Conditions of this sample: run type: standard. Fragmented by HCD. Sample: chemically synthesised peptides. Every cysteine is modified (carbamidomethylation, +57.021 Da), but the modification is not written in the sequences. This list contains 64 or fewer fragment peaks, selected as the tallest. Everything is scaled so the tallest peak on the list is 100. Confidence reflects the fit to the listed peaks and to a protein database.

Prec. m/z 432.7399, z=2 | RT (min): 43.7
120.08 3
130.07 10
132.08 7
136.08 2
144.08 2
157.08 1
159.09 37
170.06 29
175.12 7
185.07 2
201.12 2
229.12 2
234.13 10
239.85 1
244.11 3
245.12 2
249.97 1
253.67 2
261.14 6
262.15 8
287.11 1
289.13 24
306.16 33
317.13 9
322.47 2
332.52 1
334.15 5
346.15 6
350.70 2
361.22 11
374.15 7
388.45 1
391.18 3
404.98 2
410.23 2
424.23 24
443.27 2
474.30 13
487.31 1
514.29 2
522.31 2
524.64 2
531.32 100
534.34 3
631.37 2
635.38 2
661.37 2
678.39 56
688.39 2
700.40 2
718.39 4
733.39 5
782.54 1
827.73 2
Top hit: WFGLVSR 0.99
Modified residues: none
Formula: C42H61N11O9
Theoretical neutral mass: 863.4654 Da
Precursor error: -0.1 ppm
Backbone bonds with an ion: 6 of 6
Stretches of unproven order: none
Assigned peaks:
120.08: immonium F
159.09: immonium W
175.12: y1
245.12: y2-NH3
262.15: y2
306.16: a2
334.15: b2
361.22: y3
391.18: b3
424.23: p-NH3²⁺
474.30: y4
514.29: y5-NH3
531.32: y5
661.37: y6-NH3
678.39: y6